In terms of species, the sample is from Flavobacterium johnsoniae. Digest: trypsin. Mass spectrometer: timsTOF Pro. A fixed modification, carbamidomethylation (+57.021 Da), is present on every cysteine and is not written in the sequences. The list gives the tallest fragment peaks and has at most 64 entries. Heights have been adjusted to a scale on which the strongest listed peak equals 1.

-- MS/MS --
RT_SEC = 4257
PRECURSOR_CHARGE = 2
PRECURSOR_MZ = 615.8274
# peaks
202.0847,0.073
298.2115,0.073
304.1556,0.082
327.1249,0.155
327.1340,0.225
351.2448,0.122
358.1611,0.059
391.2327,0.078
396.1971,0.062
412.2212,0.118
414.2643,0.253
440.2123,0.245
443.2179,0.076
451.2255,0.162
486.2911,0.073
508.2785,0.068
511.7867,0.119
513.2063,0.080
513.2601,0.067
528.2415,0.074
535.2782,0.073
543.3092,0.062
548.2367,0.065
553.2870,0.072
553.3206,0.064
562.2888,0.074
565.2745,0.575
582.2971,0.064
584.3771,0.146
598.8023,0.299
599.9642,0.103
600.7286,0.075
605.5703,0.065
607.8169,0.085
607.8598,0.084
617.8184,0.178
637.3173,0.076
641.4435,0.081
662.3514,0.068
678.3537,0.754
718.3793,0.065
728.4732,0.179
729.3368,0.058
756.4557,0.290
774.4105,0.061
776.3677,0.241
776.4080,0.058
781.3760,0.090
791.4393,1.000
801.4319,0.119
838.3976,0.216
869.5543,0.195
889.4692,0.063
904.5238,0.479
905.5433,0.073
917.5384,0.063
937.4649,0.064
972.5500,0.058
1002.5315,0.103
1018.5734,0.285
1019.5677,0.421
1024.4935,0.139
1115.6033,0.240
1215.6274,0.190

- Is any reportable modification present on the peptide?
  No, none to report.

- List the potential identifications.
  1. DPNIILNFER [99%]

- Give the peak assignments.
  [(791.4393, "y6"), (678.3537, "y5"), (565.2745, "y4"), (904.5238, "y7"), (1018.5734, "y8"), (440.2123, "b4"), (1115.6033, "y9"), (327.1340, "b3"), (451.2255, "y3"), (304.1556, "y2"), (535.2782, "b5-18"), (553.2870, "b5"), (548.2367, "y4-17"), (774.4105, "y6-17")]

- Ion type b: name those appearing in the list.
  b3, b4 and b5.